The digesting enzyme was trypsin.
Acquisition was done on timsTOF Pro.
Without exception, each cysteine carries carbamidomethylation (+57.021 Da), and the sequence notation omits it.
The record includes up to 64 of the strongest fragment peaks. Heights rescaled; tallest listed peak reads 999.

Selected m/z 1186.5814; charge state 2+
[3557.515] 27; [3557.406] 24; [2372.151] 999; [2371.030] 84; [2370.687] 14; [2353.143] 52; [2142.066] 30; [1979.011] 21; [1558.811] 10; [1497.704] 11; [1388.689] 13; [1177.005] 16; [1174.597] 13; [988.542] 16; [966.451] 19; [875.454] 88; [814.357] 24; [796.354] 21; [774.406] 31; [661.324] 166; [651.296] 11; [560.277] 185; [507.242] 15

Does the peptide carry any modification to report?
No, none to report.

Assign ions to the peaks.
y6 = 560.28, y7 +T = 661.32, y8 +L = 774.41, y9 +T = 875.45, y10 +I = 988.54, y12 +DA = 1174.60, y14 +DV = 1388.69, y16 +GL = 1558.81, y20 = 1979.01, y21 +Y = 2142.07, b4 = 507.24, b6 +GS = 651.30, b7 +Y = 814.36, b14 = 1497.70, b7-H2O = 796.35, b9-H2O = 966.45, precursor = 2372.15

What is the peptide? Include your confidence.
TEYLGSYGLDVDAITLTPGSSGR - very strong

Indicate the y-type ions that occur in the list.
y6, y7, y8, y9, y10, y12, y14, y16, y20 and y21.